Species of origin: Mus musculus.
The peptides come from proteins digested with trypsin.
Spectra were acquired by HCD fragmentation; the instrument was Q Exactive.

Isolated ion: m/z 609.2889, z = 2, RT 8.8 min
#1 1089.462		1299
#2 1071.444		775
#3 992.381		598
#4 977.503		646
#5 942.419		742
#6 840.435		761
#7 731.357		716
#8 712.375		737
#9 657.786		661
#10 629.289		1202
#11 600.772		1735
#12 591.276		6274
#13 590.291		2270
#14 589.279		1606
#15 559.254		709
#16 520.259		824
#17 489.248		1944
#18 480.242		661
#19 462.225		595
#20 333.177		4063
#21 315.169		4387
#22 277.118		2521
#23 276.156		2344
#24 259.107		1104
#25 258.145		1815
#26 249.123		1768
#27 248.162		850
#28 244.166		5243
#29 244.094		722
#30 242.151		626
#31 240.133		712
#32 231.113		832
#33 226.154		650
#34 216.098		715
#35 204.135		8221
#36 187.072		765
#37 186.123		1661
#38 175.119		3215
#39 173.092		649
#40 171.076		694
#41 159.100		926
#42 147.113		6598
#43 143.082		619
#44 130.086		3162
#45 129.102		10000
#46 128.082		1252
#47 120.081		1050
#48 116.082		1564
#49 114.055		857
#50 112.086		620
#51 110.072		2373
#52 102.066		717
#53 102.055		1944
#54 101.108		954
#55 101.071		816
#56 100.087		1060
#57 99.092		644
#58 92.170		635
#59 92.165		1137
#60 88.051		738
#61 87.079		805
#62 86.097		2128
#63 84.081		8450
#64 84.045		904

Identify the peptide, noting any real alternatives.
KGEGDAAPSEEK, 99%

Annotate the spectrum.
84.045 = immonium E-H2O; 84.081 = immonium K-NH3; 101.108 = a1; 102.055 = immonium E; 129.102 = y1-H2O; 130.086 = y1-NH3; 147.113 = y1; 186.123 = b2; 240.133 = internal AAP; 244.094 = internal GEG; 258.145 = y2-H2O; 276.156 = y2; 315.169 = b3; 589.279 = y5; 600.772 = p-NH3++; 629.289 = b7; 731.357 = y7; 942.419 = b10; 1071.444 = b11; 1089.462 = y11

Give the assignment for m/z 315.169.
The signal at m/z 315.169 corresponds to b3, namely the first 3 residues (KGE), charge 1+.

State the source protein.
Neuromodulin (Gap43, P06837), residues 114 to 125.

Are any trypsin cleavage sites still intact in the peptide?
The enzyme failed to cut after K1, giving a count of 1.

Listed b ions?
b2, b3, b7, b10 and b11.